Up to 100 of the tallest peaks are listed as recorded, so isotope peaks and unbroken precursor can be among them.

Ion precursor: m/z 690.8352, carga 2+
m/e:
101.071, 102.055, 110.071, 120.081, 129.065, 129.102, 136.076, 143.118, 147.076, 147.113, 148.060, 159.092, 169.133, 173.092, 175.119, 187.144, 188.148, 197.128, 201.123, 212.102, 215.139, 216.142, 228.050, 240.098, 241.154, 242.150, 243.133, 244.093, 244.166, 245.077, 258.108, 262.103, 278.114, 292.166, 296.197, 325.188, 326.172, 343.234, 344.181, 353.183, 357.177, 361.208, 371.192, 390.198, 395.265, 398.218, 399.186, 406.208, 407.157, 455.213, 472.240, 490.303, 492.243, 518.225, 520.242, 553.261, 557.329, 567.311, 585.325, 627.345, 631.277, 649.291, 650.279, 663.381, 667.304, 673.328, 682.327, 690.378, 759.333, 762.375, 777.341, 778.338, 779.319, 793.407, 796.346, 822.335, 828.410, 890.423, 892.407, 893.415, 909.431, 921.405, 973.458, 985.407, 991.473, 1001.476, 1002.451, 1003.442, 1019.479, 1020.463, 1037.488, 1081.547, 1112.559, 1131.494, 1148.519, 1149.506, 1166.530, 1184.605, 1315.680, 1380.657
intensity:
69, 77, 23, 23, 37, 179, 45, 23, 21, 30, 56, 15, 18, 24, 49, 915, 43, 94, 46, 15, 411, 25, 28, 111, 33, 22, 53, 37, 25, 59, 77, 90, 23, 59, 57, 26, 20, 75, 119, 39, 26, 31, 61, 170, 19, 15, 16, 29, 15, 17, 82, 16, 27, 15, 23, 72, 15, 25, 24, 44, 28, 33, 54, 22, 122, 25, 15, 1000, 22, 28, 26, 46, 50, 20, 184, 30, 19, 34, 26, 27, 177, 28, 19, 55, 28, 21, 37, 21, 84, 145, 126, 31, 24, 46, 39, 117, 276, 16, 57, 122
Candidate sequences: {"TLEQLENYKNE": "very high, 99%"}
Mods: none
Mass error: -0.7 ppm
Bonds covered: 9 of 10
Neutral mass: 1379.656 Da
Peptide ends: one end was not made by the enzyme
Stretches of unproven order: T1-L2
Explained peaks: [(101.071, "imm. Q"), (102.055, "imm. E"), (136.076, "imm. Y"), (148.060, "y1"), (187.144, "a2"), (188.148, "a2 M+1"), (197.128, "b2-18"), (215.139, "b2"), (216.142, "b2 M+1"), (240.098, "EQ-18 internal"), (242.150, "QL internal"), (243.133, "LE internal"), (244.093, "y2-18"), (245.077, "y2-17"), (258.108, "EQ internal"), (262.103, "y2"), (278.114, "NY internal"), (292.166, "YK internal"), (326.172, "b3-18"), (344.181, "b3"), (353.183, "LEQ-18 internal"), (357.177, "LEN internal"), (371.192, "LEQ internal"), (390.198, "y3"), (406.208, "NYK internal"), (407.157, "ENY internal"), (472.240, "b4"), (520.242, "LENY internal"), (553.261, "y4"), (557.329, "a5"), (567.311, "b5-18"), (585.325, "b5"), (649.291, "y5-18"), (650.279, "y5-17"), (667.304, "y5"), (682.327, "prec-17^2"), (778.338, "y6-18"), (779.319, "y6-17"), (796.346, "y6"), (828.410, "b7"), (892.407, "y7-17"), (893.415, "y7-17 M+1"), (909.431, "y7"), (973.458, "b8-18"), (991.473, "b8"), (1019.479, "y8-18"), (1020.463, "y8-17"), (1037.488, "y8"), (1148.519, "y9-18"), (1149.506, "y9-17"), (1166.530, "y9"), (1380.657, "prec")]

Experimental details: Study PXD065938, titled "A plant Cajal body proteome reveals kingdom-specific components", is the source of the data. This one is from Nicotiana benthamiana. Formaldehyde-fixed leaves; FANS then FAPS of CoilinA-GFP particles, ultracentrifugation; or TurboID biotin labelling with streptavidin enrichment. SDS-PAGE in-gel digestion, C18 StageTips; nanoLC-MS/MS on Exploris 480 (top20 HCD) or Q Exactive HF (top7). Recorded for this sample: material: leaf nuclear fractions and isolated Cajal bodies; extract: fluorescence-activated sorted nuclei and particles, crosslink reversed; method: label-free, Orbitrap Exploris 480, top20 HCD; pooled peak list. Protein digestion was performed with trypsin. Note that fragments of known charge are reported as if singly charged.